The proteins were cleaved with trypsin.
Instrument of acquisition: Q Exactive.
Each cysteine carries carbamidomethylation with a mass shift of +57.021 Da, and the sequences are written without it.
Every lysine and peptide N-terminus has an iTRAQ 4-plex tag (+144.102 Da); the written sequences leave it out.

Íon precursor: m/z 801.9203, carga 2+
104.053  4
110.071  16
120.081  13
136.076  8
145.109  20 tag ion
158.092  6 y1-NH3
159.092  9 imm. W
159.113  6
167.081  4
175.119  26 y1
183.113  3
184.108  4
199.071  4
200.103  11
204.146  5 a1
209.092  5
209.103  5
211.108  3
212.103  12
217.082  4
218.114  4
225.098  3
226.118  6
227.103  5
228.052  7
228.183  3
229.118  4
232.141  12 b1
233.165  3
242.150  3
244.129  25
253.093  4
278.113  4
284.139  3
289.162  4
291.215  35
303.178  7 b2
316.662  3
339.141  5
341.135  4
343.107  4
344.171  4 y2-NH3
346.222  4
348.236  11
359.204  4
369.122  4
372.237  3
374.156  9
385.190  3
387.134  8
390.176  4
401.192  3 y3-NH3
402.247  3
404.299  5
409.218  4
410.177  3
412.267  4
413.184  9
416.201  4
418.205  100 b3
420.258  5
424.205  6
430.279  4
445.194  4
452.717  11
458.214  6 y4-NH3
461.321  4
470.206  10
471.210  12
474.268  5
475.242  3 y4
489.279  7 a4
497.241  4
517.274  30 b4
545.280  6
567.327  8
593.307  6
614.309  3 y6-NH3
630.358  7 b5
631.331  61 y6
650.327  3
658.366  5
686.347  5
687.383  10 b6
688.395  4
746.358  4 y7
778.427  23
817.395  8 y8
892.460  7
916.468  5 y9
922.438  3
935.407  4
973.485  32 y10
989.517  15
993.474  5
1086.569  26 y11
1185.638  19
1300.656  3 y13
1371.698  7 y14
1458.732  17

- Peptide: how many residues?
  15 residues in total.

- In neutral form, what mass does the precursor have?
  From (m/z − 1.00728) × 2 we get 1601.826 Da.

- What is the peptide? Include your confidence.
  SADVLGVADGVGGWR
Match confidence: 99%

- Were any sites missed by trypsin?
  There are none.

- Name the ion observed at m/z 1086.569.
  m/z 1086.569 corresponds to y11, i.e. the last 11 residues (LGVADGVGGWR), charge 1+.

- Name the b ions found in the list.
  b1, b2, b3, b4, b5 and b6.

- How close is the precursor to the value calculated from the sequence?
  Theoretical m/z 801.9215; mass error -1.4 ppm.